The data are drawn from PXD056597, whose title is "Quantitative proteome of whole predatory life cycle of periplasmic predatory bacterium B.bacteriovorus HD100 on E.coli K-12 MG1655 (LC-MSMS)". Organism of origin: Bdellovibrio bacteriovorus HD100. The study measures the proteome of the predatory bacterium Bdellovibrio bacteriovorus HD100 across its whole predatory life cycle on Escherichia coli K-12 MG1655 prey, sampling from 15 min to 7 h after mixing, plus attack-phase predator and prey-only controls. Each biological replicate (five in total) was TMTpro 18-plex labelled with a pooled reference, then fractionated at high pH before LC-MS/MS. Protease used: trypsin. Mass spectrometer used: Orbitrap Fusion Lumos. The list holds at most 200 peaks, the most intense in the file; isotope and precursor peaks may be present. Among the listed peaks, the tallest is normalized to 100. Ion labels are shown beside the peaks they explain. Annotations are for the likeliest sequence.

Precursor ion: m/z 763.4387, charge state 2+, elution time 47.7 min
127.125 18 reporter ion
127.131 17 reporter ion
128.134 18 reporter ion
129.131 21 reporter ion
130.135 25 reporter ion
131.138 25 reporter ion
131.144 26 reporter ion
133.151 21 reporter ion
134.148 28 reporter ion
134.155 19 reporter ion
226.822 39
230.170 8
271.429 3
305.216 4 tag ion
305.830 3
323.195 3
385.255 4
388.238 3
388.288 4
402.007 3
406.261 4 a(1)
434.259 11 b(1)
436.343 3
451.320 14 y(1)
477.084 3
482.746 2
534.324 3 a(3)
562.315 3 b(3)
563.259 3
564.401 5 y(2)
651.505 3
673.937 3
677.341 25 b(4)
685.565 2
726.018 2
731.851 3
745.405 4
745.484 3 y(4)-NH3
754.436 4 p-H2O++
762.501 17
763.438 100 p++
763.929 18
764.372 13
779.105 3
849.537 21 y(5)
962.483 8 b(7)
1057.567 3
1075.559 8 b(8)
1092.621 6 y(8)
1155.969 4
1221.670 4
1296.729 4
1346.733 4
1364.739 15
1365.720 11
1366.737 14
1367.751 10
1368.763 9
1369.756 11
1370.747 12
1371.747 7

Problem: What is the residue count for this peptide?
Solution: A total of 9 residues.

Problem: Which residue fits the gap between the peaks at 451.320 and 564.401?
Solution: The step is 113.081; leucine or isoleucine (L/I) has residue mass 113.084 and matches it.

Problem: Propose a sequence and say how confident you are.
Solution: (tmtpro)-EGADSPTLK(tmtpro), 95%

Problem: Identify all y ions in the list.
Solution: y1, y2, y5 and y8.